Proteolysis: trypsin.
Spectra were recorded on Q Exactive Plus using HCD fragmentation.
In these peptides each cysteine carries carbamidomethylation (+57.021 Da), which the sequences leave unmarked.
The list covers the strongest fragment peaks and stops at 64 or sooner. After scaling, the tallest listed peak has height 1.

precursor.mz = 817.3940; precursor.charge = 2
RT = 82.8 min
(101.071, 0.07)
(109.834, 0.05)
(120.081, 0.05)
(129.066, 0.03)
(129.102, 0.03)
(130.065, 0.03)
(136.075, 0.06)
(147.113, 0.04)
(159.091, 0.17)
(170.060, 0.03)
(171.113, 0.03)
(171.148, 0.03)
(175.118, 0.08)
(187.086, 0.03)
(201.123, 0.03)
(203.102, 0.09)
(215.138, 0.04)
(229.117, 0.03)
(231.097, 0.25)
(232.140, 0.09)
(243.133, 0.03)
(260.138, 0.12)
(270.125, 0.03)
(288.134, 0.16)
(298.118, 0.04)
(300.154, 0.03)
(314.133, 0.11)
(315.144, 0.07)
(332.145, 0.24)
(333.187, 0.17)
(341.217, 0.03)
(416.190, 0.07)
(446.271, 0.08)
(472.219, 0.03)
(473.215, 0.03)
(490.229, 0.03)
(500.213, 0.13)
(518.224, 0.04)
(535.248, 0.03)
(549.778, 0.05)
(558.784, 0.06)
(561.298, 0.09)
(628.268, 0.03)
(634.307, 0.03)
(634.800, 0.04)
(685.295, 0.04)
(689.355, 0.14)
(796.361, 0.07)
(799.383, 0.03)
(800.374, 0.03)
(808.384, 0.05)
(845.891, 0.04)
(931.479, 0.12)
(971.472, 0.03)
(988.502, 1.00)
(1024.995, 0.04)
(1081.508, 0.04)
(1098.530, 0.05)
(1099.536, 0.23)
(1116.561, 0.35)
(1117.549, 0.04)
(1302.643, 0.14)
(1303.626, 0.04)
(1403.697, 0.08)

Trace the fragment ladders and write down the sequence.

The neutral mass of the precursor (m/z 817.3940, 2+) is 1632.773 Da.

Here is the y series, read from the C-terminus and starting from water plus a proton (19.018):
y1 175.118: +156.100 = R
y2 232.140: +57.022 = G
y3 333.187: +101.047 = T
y4 446.271: +113.084 = L/I
y5 561.298: +115.027 = D
y6 689.355: +128.057 = Q
y8 931.479: +242.124 = tentatively E + L/I, or K + N, order unknown
y9 988.502: +57.023 = G
y10 1116.561: +128.059 = Q
y11 1302.643: +186.082 = W
y12 1403.697: +101.054 = T
From the last y ion up to MH+: 230.08 = tentatively E + T, order unknown

Starting from a proton (1.007), the b series reads from the N-terminus:
b2 231.097: +230.090 = tentatively E + T, or M + V, order unknown
b3 332.145: +101.048 = T
b4 518.224: +186.079 = W

These steps get as far as (230.090 Da)TWQG(242.124 Da)QDLTGR, leaving the gaps open. L stands for leucine or isoleucine, which have the same mass.

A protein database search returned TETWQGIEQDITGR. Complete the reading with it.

The gap of 230.090 is TE, calculated 230.090.
The gap of 242.124 is IE, calculated 242.127.
Total: 1632.774 Da calculated, 1632.773 Da from the precursor.

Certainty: very high
Ions assigned:
101.071,Q immonium
159.091,W immonium
171.113,internal GI
175.118,y1
201.123,internal DI-CO
203.102,a2
215.138,internal IT
229.117,internal DI
231.097,b2
232.140,y2
243.133,internal IE
260.138,internal TW-CO
270.125,internal TW-H2O
288.134,internal TW
300.154,internal GIE
314.133,b3-H2O
315.144,internal WQ
332.145,b3
333.187,y3
416.190,internal TWQ
446.271,y4
473.215,internal TWQG
490.229,a4
500.213,b4-H2O
518.224,b4
549.778,y10-H2O 2+
558.784,y10 2+
561.298,y5
628.268,b5-H2O
685.295,b6-H2O
689.355,y6
808.384,p-H2O 2+
931.479,y8
971.472,y9-NH3
988.502,y9
1099.536,y10-NH3
1116.561,y10
1302.643,y11
1403.697,y12